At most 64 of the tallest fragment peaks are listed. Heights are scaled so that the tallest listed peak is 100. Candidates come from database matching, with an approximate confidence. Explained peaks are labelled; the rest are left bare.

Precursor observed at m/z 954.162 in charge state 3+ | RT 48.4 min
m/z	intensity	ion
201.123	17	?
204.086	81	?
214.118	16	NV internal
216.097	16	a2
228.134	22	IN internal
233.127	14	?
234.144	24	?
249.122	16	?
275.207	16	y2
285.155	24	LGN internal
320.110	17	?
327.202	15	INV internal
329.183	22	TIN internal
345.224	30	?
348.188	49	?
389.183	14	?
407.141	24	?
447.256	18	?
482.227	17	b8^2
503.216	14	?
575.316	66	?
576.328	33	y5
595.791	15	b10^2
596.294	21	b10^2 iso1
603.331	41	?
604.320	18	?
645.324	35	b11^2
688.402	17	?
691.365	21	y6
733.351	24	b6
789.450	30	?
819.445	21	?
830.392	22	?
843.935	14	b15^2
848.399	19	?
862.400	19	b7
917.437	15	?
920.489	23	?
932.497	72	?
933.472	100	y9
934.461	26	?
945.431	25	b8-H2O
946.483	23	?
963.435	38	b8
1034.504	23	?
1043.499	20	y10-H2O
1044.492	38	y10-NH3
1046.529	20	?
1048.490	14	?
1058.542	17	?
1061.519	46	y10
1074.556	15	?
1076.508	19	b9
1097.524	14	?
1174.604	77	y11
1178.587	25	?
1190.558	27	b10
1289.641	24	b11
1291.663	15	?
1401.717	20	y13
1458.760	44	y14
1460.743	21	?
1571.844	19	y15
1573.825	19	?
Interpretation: NEKFDVETINVLGNIIQGNADSVDKK
Confidence: high, 99%
Other candidates: none
Chemical formula: C123H202N34O44 | Monoisotopic mass: 2859.4614 Da | Share of listed intensity explained: 48% | Bonds covered: 14 of 25 | From protein: Larval serum protein 2 (Lsp2, Q24388) | Residues: 342-367 | Species: Drosophila melanogaster | Residues the ladder does not order: N1-V6, N14-I15, G18-A20, S22-D24

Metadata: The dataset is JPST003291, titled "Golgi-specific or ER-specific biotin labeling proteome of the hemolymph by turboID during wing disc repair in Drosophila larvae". Sample: Drosophila melanogaster. The protease here was trypsin. These are HCD spectra acquired on Q Exactive.